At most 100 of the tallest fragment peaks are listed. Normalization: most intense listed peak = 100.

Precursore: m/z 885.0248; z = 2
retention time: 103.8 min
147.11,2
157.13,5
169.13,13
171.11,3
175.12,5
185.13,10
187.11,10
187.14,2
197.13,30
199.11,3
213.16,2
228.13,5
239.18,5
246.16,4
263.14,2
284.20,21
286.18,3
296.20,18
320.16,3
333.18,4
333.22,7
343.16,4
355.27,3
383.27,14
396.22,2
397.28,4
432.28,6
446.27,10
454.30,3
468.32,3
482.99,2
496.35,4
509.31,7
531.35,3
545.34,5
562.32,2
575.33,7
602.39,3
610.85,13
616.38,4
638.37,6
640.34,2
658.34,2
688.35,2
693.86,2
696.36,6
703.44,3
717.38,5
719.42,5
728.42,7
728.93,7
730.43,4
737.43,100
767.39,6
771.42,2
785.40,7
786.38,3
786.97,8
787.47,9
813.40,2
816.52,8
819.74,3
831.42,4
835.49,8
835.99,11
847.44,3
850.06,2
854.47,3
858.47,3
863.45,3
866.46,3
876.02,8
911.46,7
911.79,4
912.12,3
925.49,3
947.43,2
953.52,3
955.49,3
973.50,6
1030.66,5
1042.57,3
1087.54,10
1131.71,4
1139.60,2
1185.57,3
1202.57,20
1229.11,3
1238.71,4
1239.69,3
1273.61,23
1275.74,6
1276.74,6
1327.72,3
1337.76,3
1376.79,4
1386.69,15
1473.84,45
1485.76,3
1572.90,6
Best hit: VPVPTGSTTILTAVVK[Carboxymethyl]K
Estimated confidence: moderate
Measured neutral mass: 1768.035 Da
Peak assignments: 737.43 is y14++ | 1473.84 is y14+ | 197.13 is b2+ | 296.20 is b3+ | 169.13 is a2+ | 835.99 is y16++ 13C | 787.47 is y15++ 13C | 835.49 is y16++ | 786.97 is y15++ | 876.02 is p-H2O++ | 816.52 is y7+ | 333.22 is y2+ | 728.93 is y14-NH3++ | 728.42 is y14-H2O++ | 638.37 is y12++ | 432.28 is y3+ | 1572.90 is y15+ | 1276.74 is y12+ 13C | 1275.74 is y12+ | 1030.66 is y9+ | 1376.79 is y13+ | 1238.71 is b13+ | 343.16 is PTGS internal | 1131.71 is y10+ | 1337.76 is b14+ | 953.52 is b10+ | 199.11 is PT internal | 286.18 is VK[Carboxymethyl] internal | 703.44 is y6+ | 171.11 is AV internal | 602.39 is y5+ | 531.35 is y4+ | 147.11 is y1+

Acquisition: Sample details: material: cell lysate; treatment: vehicle (DMSO); time: 4 h. The digesting enzyme was trypsin. Mass spectrometer: Orbitrap Fusion.